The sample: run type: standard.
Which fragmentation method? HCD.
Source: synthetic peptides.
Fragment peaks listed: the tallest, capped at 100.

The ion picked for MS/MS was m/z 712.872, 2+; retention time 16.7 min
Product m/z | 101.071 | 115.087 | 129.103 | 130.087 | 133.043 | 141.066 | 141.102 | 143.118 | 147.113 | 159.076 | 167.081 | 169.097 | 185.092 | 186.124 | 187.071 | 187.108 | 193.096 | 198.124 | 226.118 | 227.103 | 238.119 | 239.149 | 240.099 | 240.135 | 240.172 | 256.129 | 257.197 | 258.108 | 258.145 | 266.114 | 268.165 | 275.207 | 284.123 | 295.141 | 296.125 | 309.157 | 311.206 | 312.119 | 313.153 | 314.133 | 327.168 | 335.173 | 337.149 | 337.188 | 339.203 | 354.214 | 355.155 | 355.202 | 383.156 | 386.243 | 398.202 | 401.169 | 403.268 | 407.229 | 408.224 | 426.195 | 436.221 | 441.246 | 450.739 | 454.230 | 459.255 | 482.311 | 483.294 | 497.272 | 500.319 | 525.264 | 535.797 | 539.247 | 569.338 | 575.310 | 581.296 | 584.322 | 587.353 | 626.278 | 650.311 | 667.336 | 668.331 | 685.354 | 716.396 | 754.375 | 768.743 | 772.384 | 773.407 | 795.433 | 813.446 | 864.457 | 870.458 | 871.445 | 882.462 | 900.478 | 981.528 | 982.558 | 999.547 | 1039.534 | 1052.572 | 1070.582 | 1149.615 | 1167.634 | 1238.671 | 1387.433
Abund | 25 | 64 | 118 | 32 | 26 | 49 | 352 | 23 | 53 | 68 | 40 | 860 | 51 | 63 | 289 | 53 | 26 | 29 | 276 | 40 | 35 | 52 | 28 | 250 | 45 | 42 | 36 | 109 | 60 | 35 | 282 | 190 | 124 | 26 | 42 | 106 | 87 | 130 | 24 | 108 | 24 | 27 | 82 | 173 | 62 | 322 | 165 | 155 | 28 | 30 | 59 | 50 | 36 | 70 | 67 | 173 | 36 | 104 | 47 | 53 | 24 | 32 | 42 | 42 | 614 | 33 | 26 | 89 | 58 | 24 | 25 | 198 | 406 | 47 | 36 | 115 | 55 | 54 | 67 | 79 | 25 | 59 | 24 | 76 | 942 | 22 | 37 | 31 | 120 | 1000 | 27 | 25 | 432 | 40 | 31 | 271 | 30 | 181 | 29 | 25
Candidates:
#1 ADAPAVSPESPQKK (almost certain, 99%)
Mods: none
Formula: C61H101N17O22
Intensity explained: 82%
Stretches of unproven order: A1-D2
Annotation: y8 900.478 | y7 813.446 | internal AP 169.097 | y4 500.319 | y9 999.547 | y5 587.353 | internal AP-CO 141.102 | internal PQK 354.214 | b2 187.071 | internal PAV 268.165 | internal PQ 226.118 | y10 1070.582 | internal APA 240.135 | y11^2+ 584.322 | y2 275.207 | y11 1167.634 | b5 426.195 | internal DAP 284.123 | y8-H2O 882.462 | y1-H2O 129.103 | internal PESPQK 667.336 | b3 258.108 | internal SPE 314.133 | internal SPQK 441.246 | internal PESPQ 539.247 | b4-H2O 337.149 | y7-H2O 795.433 | y7^2+ 407.229 | a2 159.076 | y6 716.396 | internal APAV 339.203 | internal AVS 258.145 | a5 398.202 | y5-H2O 569.338 | y1 147.113 | internal VS 187.108 | internal SP 185.092 | internal SPES 401.169 | y8^2+ 450.739 | a6 497.272 | y4-NH3 483.294 | internal SPE-H2O 296.125 | internal PE 227.103 | internal SP-H2O 167.081 | y2-H2O 257.197 | y3 403.268 | b6 525.264 | y1-NH3 130.087 | y4-H2O 482.311 | y10-H2O 1052.572 | y3-NH3 386.243 | y11-H2O 1149.615 | y12 1238.671 | internal PQ-CO 198.124 | b3-H2O 240.099 | y9-H2O 981.528 | internal SPQ-H2O 295.141 | y10^2+ 535.797 | imm. Q 101.071 | internal PAVSPE 581.296 | internal SPQ 313.153 | y11-H2O^2+ 575.310